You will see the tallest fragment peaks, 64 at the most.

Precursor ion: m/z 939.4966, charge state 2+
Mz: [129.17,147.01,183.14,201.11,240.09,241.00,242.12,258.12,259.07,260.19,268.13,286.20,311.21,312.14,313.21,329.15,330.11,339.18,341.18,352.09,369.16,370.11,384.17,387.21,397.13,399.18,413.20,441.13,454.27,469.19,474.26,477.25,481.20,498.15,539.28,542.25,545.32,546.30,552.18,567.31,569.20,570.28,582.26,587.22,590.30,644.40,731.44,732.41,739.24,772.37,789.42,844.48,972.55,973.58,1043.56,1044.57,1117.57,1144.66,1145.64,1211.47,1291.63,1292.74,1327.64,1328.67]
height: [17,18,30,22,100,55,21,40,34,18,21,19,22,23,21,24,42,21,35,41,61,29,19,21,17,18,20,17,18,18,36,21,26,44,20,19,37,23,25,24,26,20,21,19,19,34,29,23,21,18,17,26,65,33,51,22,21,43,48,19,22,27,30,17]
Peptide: EQEEAFTAGALSVATLLK
Match confidence: secure
Mods: none
Theoretical neutral mass: 1876.9782 Da
Precursor mass error: +0.2 ppm
Protein: Protein splicing site (Tery_0425, Q119D9)
Species: Trichodesmium erythraeum
Precursor neutral mass: 1876.979 Da
Residues whose order the peaks leave open: E1-Q2, E4-A5, G9-A10, T15-L16
Annotation:
147.01: y1
260.19: y2
474.26: y4
545.32: y5
644.40: y6
731.44: y7
844.48: y8
972.55: y10
1043.56: y11
1144.66: y12
1291.63: y13
258.12: b2
387.21: b3
587.22: b5
240.09: b2-H2O
369.16: b3-H2O
498.15: b4-H2O
569.20: b5-H2O
973.58: y10 M+1
1044.57: y11 M+1

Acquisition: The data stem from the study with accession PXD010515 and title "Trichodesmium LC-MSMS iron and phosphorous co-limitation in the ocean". The sample analysed here came from Trichodesmium erythraeum IMS101. Sample details: strain: IMS101. Protease for the digest: trypsin. MS used: Orbitrap Fusion. Fragment tolerance: 0.5 m/z.